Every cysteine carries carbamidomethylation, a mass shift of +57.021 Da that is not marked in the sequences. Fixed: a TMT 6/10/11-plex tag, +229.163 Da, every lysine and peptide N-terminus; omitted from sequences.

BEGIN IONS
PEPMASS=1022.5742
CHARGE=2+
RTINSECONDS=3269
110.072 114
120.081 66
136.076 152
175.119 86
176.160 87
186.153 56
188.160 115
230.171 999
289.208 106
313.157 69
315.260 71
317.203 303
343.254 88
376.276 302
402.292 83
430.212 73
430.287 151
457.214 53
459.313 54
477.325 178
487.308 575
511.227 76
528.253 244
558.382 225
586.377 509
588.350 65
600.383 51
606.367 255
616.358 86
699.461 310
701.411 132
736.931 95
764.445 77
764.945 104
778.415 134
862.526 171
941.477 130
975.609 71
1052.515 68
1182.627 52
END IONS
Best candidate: SLGVLYLQYGDETK
Match confidence: near certain
Molecular formula: C88[13C]8H152N18[15N]2O28
Calculated mass: 2043.1294 Da
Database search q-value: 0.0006
Observed mass: 2043.134 Da
Stretches of unproven order: G10-D11
Ions assigned: [(376.276, "y1"), (477.325, "y2"), (606.367, "y3"), (778.415, "y5"), (941.477, "y6"), (1182.627, "y8"), (317.203, "b1"), (430.287, "b2"), (487.308, "b3"), (586.377, "b4"), (699.461, "b5"), (862.526, "b6"), (975.609, "b7"), (1052.515, "y7-NH3"), (289.208, "a1"), (402.292, "a2"), (459.313, "a3"), (558.382, "a4"), (136.076, "imm Y"), (230.171, "whole tag")]

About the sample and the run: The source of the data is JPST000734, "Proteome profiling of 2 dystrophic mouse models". This sample is of Mus musculus origin. Sample conditions: strain: C57BL/6 background; material: tibialis anterior muscle; health: mixed: healthy and Duchenne muscular dystrophy models; time: 16 weeks of age; multiplexed genotypes: wild type, mdx, mdx52 (3 mice each); fraction: IEF fraction 44. Digest: trypsin. Spectra were recorded on Q Exactive using HCD fragmentation.